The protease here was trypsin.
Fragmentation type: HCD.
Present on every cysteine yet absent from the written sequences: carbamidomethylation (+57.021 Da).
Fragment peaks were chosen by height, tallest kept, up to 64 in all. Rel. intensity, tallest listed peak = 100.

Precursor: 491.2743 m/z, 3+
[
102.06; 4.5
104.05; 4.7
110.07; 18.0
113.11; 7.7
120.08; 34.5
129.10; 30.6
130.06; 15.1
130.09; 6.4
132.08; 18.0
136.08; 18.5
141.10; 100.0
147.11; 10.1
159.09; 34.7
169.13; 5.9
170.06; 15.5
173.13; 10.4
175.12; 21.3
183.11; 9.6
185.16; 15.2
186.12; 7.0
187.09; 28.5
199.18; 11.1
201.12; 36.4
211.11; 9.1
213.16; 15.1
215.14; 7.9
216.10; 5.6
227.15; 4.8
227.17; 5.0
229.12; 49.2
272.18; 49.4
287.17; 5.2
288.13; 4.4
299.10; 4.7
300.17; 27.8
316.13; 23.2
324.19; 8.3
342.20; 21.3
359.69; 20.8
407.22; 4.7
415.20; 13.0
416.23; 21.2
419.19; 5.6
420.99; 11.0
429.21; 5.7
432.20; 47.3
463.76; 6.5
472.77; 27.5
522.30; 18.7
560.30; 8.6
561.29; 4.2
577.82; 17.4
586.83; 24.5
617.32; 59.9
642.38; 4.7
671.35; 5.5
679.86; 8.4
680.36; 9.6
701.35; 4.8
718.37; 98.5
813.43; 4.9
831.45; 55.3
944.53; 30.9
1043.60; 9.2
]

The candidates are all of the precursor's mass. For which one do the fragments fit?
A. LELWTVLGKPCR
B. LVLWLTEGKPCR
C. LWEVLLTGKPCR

LWEVLLTGKPCR, option C. The matched b and y ions number 5 for A, 6 for B and 16 for C.

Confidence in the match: high, 99%
Annotated peaks: immonium E at 102.06; immonium W at 159.09; y1 at 175.12; internal-VL-CO at 185.16; internal-GK at 186.12; internal-LL-CO at 199.18; internal-EV-CO at 201.12; internal-EV-H2O at 211.11; internal-VL at 213.16; internal-LT at 215.14; internal-LL at 227.17; internal-EV at 229.12; a2 at 272.18; internal-TGK at 287.17; internal-WE-CO at 288.13; b2 at 300.17; internal-WE at 316.13; internal-EVL-H2O at 324.19; internal-EVL at 342.20; y6^2+ at 359.69; y7-H2O^2+ at 407.22; internal-WEV at 415.20; y7^2+ at 416.23; b3 at 429.21; y3 at 432.20; y8-H2O^2+ at 463.76; y8^2+ at 472.77; y9^2+ at 522.30; y4 at 560.30; y10-H2O^2+ at 577.82; y10^2+ at 586.83; y5 at 617.32; y11-NH3^2+ at 671.35; y11^2+ at 679.86; y11^2+ M+1 at 680.36; y6-NH3 at 701.35; y6 at 718.37; y7-H2O at 813.43; y7 at 831.45; y8 at 944.53; y9 at 1043.60